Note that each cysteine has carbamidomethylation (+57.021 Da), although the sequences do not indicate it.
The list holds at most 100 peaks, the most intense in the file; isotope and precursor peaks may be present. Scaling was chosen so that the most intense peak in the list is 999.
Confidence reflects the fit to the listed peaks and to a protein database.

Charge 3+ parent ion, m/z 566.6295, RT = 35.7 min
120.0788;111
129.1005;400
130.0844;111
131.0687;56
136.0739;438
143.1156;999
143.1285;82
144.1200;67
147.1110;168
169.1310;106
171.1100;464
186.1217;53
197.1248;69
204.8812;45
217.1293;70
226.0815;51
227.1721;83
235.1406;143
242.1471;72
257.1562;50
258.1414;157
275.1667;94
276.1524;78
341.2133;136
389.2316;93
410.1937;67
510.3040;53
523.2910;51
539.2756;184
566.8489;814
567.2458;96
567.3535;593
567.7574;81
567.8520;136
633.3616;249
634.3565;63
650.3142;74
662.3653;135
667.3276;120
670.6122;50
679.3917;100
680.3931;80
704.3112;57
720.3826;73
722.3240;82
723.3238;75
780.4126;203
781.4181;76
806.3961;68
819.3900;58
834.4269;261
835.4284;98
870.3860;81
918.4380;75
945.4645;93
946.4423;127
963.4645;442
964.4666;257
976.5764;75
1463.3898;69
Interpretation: VSKDYEPVIQTYQK, 0.99
PTMs: none
Formula: C77H120N18O25
Bond coverage: 7 of 13
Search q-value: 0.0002
Order not fixed by the main ion series: V1-E6, T11-Y12
Interpreted peaks:
ion	m/z
y1-H2O+	129.1005
y1-NH3+	130.0844
imm. Y	136.0739
y1+	147.1110
y2-H2O+	257.1562
y2-NH3+	258.1414
y2+	275.1667
internal-VIQ	341.2133
b7++	410.1937
y4+	539.2756
y5-NH3+	650.3142
y5+	667.3276
b6-H2O+	704.3112
b6+	722.3240
b6+ M+1	723.3238
y6+	780.4126
y6+ M+1	781.4181
b7+	819.3900
b8+	918.4380

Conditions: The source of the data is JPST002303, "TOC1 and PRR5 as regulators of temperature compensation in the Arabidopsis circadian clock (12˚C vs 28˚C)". Species of origin: Arabidopsis thaliana. The digestion used trypsin. Which instrument and fragmentation? Orbitrap Exploris 480 and HCD.